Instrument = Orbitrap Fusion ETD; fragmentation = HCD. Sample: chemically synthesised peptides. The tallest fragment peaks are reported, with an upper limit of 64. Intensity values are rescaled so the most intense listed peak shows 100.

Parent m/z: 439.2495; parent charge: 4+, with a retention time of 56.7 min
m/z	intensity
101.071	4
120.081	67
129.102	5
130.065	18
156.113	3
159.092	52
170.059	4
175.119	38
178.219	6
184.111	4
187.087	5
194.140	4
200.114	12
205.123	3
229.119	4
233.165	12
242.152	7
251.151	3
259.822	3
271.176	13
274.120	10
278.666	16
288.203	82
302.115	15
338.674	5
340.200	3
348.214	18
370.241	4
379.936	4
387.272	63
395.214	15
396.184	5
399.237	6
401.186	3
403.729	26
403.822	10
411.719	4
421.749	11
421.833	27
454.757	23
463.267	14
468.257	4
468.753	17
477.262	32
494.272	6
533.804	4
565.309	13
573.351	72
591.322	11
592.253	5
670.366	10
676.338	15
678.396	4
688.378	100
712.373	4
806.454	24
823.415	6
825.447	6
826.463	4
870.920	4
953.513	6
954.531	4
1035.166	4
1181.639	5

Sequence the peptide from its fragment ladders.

The precursor ion (m/z 439.2495, charge 4+) has a neutral mass of 1752.969 Da.

Series: y; read from: C-terminus; start: water plus a proton (19.018):
y1 175.119: +156.101 = R
y2 288.203: +113.084 = L/I
y3 387.272: +99.069 = V
y4 573.351: +186.079 = W
y5 688.378: +115.027 = D
Last y -> MH+ (whole peptide): 1065.60 = a gap, left open

b series, reading in from the N-terminus, initial value a proton (1.007):
b 494.272: +493.265 = a gap, left open
b 565.309: +71.037 = A
b 678.396: +113.087 = L/I
b 806.454: +128.058 = Q
b 953.513: +147.059 = F
b 1181.639: +228.126 = perhaps D + L/I, or E + V (order unknown)

Given the precursor mass, the b ion at 953.513 and the y ion at 688.378 break bonds that are 113.09 apart: L/I

That gives [493.265]ALQFLDWVLR; these steps do not settle the rest. L = Leu or Ile.

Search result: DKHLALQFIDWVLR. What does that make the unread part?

493.265 Da is DKHL, whose residues add up to 493.265.
Calculated mass 1752.968 Da; observed 1752.969 Da.

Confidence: confident, 99%
Ion assignments: 688.38 is y5, 288.20 is y2, 573.35 is y4, 120.08 is imm. F, 387.27 is y3, 159.09 is imm. W, 175.12 is y1, 477.26 is b8 2+, 403.73 is b7 2+, 806.45 is b7, 468.75 is b8-NH3 2+, 278.67 is y4-NH3 2+, 302.12 is internal-DW, 395.21 is b7-NH3 2+, 565.31 is b5, 271.18 is y2-NH3, 591.32 is b10 2+, 670.37 is y5-H2O, 274.12 is internal-DW-CO, 242.15 is internal-LQ, 494.27 is b4, 399.24 is internal-WVL, 953.51 is b8, 1181.64 is b10, 101.07 is imm. Q, 954.53 is b8 isotope, 229.12 is internal-ID, 678.40 is b6, 468.26 is b8-H2O 2+, 370.24 is y3-NH3, 194.14 is y3 2+, 533.80 is b9 2+, 251.15 is internal-HL, 401.19 is internal-DWV